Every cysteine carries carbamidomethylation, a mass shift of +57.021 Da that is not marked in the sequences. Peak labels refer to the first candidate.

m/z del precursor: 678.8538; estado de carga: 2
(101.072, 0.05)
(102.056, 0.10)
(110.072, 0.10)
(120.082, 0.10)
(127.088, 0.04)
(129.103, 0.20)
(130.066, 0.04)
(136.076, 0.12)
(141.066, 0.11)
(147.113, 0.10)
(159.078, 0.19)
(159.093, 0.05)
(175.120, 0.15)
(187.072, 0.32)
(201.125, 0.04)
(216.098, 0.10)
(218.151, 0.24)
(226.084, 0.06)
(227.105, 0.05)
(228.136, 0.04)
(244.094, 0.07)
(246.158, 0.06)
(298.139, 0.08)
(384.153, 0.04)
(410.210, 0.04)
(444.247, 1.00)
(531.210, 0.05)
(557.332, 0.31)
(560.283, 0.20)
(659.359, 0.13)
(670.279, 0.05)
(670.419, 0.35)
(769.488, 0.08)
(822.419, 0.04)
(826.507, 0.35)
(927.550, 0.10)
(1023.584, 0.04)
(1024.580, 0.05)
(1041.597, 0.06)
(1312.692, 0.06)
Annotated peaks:
- y(1), 147.113
- y(2), 218.151
- y(4), 444.247
- y(5), 557.332
- y(6), 670.419
- y(7), 769.488
- y(8), 826.507
- y(9), 927.550
- y(10), 1041.597
- b(2), 187.072
- b(5), 531.210
- y(1)-H2O, 129.103
- y(2)-NH3, 201.125
- y(10)-H2O, 1023.584
- y(10)-NH3, 1024.580
- a(2), 159.078
- NT internal, 216.098
- EN-H2O internal, 226.084
- PE internal, 227.105
- EN internal, 244.094
- PEA internal, 298.139
- imm(E), 102.056
Putative peptide: GEENTGVILPEAK
Assignment confidence: 99%
Calculated monoisotopic mass: 1355.6933 Da
Intensity explained: 73%
Backbone bonds with an ion: 10 of 12
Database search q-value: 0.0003
Measured neutral mass: 1355.693 Da
Residues the ladder does not order: G1-E2, P10-E11

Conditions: Taxonomy: Enterobacter cloacae. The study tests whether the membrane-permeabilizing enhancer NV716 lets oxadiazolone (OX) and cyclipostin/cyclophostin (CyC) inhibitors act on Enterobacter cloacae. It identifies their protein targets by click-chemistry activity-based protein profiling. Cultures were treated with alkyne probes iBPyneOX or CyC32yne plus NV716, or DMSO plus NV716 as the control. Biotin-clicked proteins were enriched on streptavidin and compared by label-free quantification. Experimental condition: strain: ATCC 23355; material: cell lysate; extract: streptavidin enrichment of click-labelled proteins. Enzyme used for proteolysis: trypsin. Instrument of acquisition: Q Exactive Plus. Processing: isotope clusters collapsed and converted to charge 1; other peaks left as measured.